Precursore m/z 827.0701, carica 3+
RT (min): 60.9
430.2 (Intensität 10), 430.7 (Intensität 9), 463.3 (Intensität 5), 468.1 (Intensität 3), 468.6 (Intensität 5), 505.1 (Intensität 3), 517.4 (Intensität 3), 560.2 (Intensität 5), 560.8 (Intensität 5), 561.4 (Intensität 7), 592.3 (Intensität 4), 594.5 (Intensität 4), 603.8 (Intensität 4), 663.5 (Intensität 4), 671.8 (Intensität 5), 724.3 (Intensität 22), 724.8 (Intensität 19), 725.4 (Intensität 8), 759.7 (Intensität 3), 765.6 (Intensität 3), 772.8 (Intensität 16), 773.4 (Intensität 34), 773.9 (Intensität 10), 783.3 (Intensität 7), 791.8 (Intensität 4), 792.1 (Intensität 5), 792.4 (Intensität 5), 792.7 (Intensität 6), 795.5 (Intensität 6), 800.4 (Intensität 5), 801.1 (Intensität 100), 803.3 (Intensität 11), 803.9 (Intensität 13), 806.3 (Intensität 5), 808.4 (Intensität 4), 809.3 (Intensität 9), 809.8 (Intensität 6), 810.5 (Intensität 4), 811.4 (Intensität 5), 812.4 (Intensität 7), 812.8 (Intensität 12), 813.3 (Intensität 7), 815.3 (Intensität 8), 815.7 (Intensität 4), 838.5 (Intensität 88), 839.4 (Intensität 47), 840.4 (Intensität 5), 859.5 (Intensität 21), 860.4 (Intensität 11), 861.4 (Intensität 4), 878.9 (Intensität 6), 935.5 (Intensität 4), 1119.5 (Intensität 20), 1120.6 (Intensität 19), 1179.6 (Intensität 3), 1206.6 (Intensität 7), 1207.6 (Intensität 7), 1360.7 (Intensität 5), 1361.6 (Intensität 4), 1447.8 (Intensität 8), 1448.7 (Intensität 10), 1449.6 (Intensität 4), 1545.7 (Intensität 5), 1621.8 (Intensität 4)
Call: (tmtpro)-QGAYNPPPGSSPYPGLEC(cam)AGR, very strong
Mods: a TMTpro tag on the N-terminus and carbamidomethylation on C18
Bond coverage: 9 of 20
From protein: Quinone oxidoreductase (KY5_4126, A0A291QCE0)
Protein positions: 48-68
Species: Streptomyces formicae
Order taken from the database: Q1-A3, Y4-N5, P8-S10, P12-Y13, P14-L16, C18-R21
Peaks accounted for:
463.3 y4
592.3 y5
430.2 y8++
1119.5 y10
560.2 y10++
1206.6 y11
603.8 y11++
1447.8 y14
724.8 y14++
772.8 y15++
561.4 b3
838.5 b5
935.5 b6
1360.7 b11
812.8 y16-H2O++ or y16-NH3++
859.5 y8 or b14++
839.4 b5 isotope
1361.6 b11 isotope

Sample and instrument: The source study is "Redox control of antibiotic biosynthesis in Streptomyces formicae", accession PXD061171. Source organism: Streptomyces formicae. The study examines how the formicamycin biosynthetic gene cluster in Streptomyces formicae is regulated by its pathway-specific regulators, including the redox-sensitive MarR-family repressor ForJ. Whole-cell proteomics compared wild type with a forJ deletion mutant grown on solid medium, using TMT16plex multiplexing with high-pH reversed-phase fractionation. Recorded for this sample: material: whole-cell biomass; medium: SFM agar; time: 5 days growth. The proteins underwent trypsin digestion. MS instrument: Orbitrap Eclipse | fragmentation: CID. Fragment tolerance: 0.5 m/z.